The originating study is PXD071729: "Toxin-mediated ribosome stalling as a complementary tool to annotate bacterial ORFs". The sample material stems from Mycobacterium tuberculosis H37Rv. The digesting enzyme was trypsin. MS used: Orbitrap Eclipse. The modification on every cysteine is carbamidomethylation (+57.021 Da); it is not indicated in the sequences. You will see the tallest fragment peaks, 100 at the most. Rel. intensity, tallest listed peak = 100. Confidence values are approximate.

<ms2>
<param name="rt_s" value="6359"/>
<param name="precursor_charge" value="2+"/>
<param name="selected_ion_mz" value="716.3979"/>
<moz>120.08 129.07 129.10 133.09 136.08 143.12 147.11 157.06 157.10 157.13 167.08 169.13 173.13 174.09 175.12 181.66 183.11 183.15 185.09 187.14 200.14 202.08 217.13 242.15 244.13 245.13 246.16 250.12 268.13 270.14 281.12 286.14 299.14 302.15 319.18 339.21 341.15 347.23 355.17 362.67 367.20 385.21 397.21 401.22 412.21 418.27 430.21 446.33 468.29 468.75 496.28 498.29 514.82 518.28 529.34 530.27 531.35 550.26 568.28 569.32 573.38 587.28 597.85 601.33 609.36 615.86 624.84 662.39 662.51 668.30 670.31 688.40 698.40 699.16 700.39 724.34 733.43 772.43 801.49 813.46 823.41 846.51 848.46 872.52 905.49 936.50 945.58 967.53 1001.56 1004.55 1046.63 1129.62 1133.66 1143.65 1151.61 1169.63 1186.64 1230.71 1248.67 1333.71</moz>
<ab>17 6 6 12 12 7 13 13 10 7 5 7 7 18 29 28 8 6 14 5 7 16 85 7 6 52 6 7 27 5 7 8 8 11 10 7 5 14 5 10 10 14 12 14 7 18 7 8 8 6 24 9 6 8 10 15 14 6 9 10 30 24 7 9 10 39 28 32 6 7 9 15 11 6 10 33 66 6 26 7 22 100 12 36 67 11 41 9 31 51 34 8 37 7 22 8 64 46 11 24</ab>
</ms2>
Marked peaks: y1 +K 147.11, y3 +TV 347.23, y4 +A 418.27, y5 +L 531.35, y6 +M 662.39, y7 +A 733.43, y8 +L 846.51, y9 +V 945.58, y10 +T 1046.63, y11 +S 1133.66, y12 +P 1230.71, y12++ 615.86, b2 +NS 202.08, b3 +P 299.14, y1-H2O 129.10, y10-H2O++ 514.82, b3-H2O 281.12, b6-H2O 568.28, a2 174.09, int. PST-H2O 268.13, int. PST 286.14, int. PSTV 385.21, int. PSTVL 498.29
Top hit: NSPSTVLAMLATVK [99%]
Modified residues: none | Calculated mass: 1430.7803 Da | Bond coverage: 11 of 13 | Residues whose order the peaks leave open: N1-S2, T12-V13